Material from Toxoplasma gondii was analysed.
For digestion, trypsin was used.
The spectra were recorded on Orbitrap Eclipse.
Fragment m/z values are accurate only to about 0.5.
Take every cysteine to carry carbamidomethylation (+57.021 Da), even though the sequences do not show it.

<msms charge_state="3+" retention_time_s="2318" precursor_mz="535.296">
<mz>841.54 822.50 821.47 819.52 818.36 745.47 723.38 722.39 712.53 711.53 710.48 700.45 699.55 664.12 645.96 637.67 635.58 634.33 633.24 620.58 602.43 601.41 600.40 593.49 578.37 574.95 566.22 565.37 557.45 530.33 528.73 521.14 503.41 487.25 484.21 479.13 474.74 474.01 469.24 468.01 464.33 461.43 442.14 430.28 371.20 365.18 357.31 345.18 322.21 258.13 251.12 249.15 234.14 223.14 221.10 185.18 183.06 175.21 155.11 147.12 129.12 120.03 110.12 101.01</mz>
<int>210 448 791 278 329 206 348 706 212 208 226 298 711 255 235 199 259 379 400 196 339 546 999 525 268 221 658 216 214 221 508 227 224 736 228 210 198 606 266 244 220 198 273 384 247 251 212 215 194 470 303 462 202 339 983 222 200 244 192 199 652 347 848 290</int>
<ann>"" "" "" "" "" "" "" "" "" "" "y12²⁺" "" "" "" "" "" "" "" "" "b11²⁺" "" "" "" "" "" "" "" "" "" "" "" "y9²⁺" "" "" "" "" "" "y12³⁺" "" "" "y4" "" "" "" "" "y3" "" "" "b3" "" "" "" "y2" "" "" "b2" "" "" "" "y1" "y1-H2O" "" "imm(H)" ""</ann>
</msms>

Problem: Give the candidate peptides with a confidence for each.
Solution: LAHQLAQLQHVMSK
Assignment confidence: 99%
Alternative assignments: none

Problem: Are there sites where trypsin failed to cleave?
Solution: Missed sites: 0.